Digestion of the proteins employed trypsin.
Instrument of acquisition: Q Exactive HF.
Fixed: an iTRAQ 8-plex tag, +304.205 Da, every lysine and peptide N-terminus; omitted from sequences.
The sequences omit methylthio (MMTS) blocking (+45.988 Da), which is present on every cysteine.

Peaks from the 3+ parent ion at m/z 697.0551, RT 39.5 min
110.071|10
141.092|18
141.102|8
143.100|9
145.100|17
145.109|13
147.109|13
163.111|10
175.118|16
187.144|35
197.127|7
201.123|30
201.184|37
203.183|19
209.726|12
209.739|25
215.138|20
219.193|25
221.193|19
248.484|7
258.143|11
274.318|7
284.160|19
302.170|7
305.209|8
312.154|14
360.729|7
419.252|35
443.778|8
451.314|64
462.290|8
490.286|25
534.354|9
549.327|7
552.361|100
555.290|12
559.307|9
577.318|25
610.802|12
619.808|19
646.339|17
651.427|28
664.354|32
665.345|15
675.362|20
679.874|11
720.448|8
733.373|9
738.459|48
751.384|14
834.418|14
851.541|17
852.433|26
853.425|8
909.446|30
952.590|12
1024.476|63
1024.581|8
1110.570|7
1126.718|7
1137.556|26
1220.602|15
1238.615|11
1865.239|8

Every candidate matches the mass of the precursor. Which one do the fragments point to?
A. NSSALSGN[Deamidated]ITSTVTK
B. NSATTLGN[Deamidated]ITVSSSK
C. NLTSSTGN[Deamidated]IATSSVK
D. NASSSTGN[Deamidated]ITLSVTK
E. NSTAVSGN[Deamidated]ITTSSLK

D. Looking at matched b and y ions, we get 5 for A, 3 for B, 2 for C, 16 for D and 4 for E.

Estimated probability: 99%
Peak identities: 552.361 y2; 451.314 y1; 1024.476 b8; 738.459 y4; 419.252 b1; 187.144 internal-IT-CO; 664.354 b4; 201.123 internal-LS; 909.446 b7; 651.427 y3; 1137.556 b9; 852.433 b6; 490.286 b2; 577.318 b3; 215.138 internal-IT; 284.160 internal-TLS-H2O; 646.339 b4-H2O; 851.541 y5; 1220.602 b10-H2O; 834.418 b6-H2O; 751.384 b5; 952.590 y6; 1238.615 b10; 559.307 b3-H2O; 534.354 y2-H2O; 733.373 b5-H2O; 720.448 y4-H2O; 462.290 a2; 305.209 whole tag; 302.170 internal-TLS; 197.127 internal-IT-H2O; 549.327 a3; 360.729 y4-H2O++